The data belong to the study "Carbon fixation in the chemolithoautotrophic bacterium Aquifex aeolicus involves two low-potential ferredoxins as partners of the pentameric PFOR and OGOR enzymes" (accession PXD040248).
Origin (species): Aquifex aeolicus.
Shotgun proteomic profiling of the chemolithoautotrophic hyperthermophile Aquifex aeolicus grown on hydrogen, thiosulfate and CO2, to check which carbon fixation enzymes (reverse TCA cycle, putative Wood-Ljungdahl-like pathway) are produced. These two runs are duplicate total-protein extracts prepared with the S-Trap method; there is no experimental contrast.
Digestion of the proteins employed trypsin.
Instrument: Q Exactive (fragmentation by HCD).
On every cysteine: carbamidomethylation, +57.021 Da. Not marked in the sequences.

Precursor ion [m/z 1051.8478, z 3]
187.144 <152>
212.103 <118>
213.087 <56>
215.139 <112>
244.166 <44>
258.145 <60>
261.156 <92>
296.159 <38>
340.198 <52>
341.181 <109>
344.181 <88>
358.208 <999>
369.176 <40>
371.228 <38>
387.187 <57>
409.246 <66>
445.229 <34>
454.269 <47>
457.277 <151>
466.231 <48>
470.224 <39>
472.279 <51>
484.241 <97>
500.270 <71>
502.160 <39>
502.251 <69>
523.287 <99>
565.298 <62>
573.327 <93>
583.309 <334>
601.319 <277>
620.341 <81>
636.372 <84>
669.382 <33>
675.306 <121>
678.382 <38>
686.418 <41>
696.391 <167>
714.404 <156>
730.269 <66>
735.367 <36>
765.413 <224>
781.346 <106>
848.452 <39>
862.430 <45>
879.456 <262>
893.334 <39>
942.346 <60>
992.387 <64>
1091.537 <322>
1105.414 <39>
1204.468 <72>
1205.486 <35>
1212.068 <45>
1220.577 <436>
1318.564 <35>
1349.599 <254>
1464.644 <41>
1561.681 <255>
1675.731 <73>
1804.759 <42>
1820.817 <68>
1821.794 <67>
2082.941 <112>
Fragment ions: a2 = 187.144, NP internal = 212.103, PD internal = 213.087, b2 = 215.139, TGV internal = 258.145, y2 = 261.156, PPT internal = 296.159, y3-H2O = 340.198, y3-NH3 = 341.181, b3 = 344.181, y3 = 358.208, TGVI internal = 371.228, ETGV internal = 387.187, IPPT internal = 409.246, b4 = 445.229, y4 = 457.277, b5-H2O = 484.241, DPEC internal = 502.160, b5 = 502.251, PPTIN internal = 523.287, a6 = 573.327, b6-H2O = 583.309, b6 = 601.319, y5 = 620.341, PPTINL internal = 636.372, y11++ = 675.306, b7-H2O = 696.391, b7 = 714.404, PECDLD internal = 730.269, y6 = 735.367, y13++ = 781.346, y7 = 848.452, y21-NH3++ = 1212.068, y21++ = 1220.577, y11 = 1349.599, y12 = 1464.644, y13 = 1561.681, y14 = 1675.731, y15 = 1804.759
Top hit: TIETGVIPPTINLENPDPECDLDYVPNK
Estimated confidence: 99%
Formula: C138H217N33O49S
Theoretical neutral mass: 3152.5224 Da
Share of listed intensity explained: 73%
Bonds covered: 17 of 27
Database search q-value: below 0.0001
Protein match: 3-oxoacyl-[acyl-carrier-protein] synthase 2 (fabF, O67612)
Position in protein: 358-385
Taxon: Aquifex aeolicus
Precursor neutral mass: 3152.522 Da
Order not shown by the fragments: T1-I2, P8-L13, P18-D21, N27-K28